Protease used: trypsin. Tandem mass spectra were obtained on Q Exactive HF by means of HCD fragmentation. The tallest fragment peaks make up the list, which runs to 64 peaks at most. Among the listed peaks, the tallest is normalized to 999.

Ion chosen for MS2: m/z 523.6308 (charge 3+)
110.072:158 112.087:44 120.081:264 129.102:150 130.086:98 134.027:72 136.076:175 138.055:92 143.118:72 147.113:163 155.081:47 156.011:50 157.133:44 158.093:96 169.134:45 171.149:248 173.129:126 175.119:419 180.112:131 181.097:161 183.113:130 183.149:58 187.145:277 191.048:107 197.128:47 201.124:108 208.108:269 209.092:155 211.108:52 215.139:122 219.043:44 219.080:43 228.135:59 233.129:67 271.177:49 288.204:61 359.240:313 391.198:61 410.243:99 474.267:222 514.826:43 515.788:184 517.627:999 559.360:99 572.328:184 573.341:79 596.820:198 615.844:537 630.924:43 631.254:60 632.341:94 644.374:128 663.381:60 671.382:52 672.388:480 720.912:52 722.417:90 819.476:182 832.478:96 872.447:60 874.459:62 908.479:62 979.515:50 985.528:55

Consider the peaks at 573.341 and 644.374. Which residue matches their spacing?
For a gap of 71.033, the match is alanine (A), with residue mass 71.037.

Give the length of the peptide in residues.
14 amino acid residues.

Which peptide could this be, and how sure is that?
1. QPLSIRTEAVDALR	99%

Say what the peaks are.
* 112.087 = imm(R-NH3)
* 158.093 = y1-NH3
* 173.129 = int LS-CO
* 175.119 = y1
* 183.113 = int LS-H2O
* 201.124 = int LS
* 208.108 = b2-H2O
* 209.092 = b2-NH3
* 271.177 = y2-NH3
* 288.204 = y2
* 359.240 = y3
* 474.267 = y4
* 515.788 = y9 2+
* 517.627 = precursor-H2O 3+
* 572.328 = y10 2+
* 573.341 = y5
* 596.820 = b11-H2O 2+
* 615.844 = y11 2+
* 632.341 = b12-H2O 2+
* 644.374 = y6
* 663.381 = y12-H2O 2+
* 672.388 = y12 2+
* 720.912 = y13 2+
* 874.459 = y8
* 908.479 = b8-NH3
* 979.515 = b9-NH3